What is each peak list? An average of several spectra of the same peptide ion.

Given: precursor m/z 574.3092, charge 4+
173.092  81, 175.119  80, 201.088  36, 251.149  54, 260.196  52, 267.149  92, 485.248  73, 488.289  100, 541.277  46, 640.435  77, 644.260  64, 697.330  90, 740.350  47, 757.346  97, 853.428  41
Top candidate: HISRDVLMEHVNVLYPMLK
Confidence in the match: 60%
Peaks accounted for:
ion	m/z
b2	251.149
y2	260.196
y4	488.289
b9++	541.277

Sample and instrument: The specimen is from Escherichia coli. Acquired with HCD fragmentation.